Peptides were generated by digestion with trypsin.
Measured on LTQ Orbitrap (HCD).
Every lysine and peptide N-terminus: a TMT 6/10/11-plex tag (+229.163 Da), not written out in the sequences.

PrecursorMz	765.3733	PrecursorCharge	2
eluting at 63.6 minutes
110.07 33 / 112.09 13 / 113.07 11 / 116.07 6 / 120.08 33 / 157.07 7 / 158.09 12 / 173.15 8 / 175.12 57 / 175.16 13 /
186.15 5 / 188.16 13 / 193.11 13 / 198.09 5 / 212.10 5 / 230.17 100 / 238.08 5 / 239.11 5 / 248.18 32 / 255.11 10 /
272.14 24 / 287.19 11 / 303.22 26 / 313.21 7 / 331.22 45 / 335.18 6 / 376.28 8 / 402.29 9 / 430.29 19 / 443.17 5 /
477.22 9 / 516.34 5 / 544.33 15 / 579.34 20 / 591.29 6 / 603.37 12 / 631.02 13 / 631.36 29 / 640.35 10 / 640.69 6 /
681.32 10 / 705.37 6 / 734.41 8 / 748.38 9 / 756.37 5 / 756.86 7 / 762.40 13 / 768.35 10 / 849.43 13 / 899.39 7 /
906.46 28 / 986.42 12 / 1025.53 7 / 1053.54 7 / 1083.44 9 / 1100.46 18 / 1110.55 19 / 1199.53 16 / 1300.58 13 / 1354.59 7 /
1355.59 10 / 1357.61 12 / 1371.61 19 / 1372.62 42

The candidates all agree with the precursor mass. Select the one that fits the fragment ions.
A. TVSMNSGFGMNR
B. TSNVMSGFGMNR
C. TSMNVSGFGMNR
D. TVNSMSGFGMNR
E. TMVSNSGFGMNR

Answer: D, TVNSMSGFGMNR. Matched b and y fragment ions: 13 for A, 13 for B, 11 for C, 16 for D and 11 for E.

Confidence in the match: near certain
Fragment assignments: {"230.17": "tag ion", "175.12": "y1", "331.22": "b1", "120.08": "imm. F", "631.36": "b4", "906.46": "b7", "303.22": "a1", "272.14": "y2-NH3", "1110.55": "b9", "430.29": "b2", "1100.46": "y10", "1199.53": "y11", "544.33": "b3", "112.09": "imm. R-NH3", "849.43": "b6", "762.40": "b5", "986.42": "y9", "158.09": "y1-NH3", "603.37": "a4", "768.35": "y7", "681.32": "y6", "402.29": "a2", "477.22": "y4", "1083.44": "y10-NH3", "734.41": "a5", "756.86": "parent-NH3++", "899.39": "y8", "516.34": "a3", "756.37": "parent-H2O++"}